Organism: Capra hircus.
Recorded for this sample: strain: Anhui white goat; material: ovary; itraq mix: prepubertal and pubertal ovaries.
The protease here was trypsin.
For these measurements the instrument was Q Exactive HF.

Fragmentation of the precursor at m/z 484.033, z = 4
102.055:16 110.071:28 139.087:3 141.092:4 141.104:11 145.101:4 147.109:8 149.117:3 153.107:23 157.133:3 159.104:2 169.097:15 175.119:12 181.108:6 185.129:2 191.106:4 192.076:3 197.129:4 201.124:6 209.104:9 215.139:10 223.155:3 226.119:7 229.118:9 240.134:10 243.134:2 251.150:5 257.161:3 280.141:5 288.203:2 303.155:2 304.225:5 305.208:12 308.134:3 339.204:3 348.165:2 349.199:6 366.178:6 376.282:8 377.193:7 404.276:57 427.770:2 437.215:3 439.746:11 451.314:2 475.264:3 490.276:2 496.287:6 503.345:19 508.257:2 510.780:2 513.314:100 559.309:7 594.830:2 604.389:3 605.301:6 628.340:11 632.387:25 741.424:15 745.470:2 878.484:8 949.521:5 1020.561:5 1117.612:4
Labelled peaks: 175.119 [y1 +R], 288.203 [y2 +L], 513.314 [y4 +PQ], 257.161 [y4++], 628.340 [y5 +D], 741.424 [y6 +L], 878.484 [y7 +H], 439.746 [y7++], 949.521 [y8 +A], 475.264 [y8++], 1020.561 [y9 +A], 510.780 [y9++], 1117.612 [y10 +P], 559.309 [y10++], 594.830 [y11++ +A], 404.276 [b1 +[iTRAQ8plex]-V], 503.345 [b2 +V], 632.387 [b3 +E], 745.470 [b4 +I], 496.287 [y4-NH3], 376.282 [a1], 157.133 [int. IA-CO], 169.097 [int. AP], 181.108 [int. AH-CO], 185.129 [int. IA], 201.124 [int. VE-CO], 209.104 [int. AH], 215.139 [int. EI-CO], 223.155 [int. HL-CO], 226.119 [int. PQ], 229.118 [int. VE], 240.134 [int. APA], 243.134 [int. EI], 251.150 [int. HL], 280.141 [int. AAH], 339.204 [int. PQL], 366.178 [int. HLD], 377.193 [int. PAAH], 437.215 [int. AHLD], 490.276 [int. PAAHL], 605.301 [int. PAAHLD], 102.055 [imm. E], 110.071 [imm. H]
Sequences that fit: {"[iTRAQ8plex]-VVEIAPAAHLDPQLR": "99%"}
PTMs: an iTRAQ 8-plex tag on the N-terminus; Calculated mass: 1932.1099 Da; Matched intensity: 81%